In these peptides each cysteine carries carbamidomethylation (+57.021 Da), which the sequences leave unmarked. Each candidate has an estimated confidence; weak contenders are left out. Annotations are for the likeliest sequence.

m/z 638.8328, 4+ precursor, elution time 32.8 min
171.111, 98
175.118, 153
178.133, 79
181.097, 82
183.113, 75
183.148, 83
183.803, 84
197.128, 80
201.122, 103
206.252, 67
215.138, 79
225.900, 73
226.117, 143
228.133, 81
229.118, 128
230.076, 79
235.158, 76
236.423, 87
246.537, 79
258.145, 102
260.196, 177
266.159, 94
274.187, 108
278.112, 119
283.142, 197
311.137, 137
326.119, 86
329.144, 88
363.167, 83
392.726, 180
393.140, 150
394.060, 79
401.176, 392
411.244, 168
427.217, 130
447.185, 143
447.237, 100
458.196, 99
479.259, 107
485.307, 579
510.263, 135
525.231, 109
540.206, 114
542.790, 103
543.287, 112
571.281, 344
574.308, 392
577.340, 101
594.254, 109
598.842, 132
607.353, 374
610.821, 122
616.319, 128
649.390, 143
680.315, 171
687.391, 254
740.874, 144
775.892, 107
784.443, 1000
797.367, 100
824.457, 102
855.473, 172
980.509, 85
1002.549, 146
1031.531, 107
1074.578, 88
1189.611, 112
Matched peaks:
ion	m/z
y1	175.118
y2	274.187
y6++	392.726
b3	401.176
y3	411.244
int(PTID)	427.217
b4	458.196
y14+++	543.287
b5	571.281
y4	574.308
y5	687.391
b14++	775.892
y6	784.443
b7	797.367
y7	855.473
y8	1002.549
b21++	1189.611
Rank 1: REN(deam)GIPEKQPTIDAFAPLYHVR
Probability: 0.98
Other possibilities: none
Calculated monoisotopic mass: 2551.3183 Da; Bond coverage: 13 of 21; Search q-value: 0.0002; Taxon: Flavobacterium johnsoniae; Order taken from the database: R1-N3, P6-E7, Q9-A14

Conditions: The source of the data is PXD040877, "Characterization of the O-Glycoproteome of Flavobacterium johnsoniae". Species: Flavobacterium johnsoniae UW101. Sample details: strain: UW101; material: soluble fraction; extract: SDS-PAGE gel bands, trypsin digest. Enzyme: trypsin. Run on Orbitrap Fusion Lumos.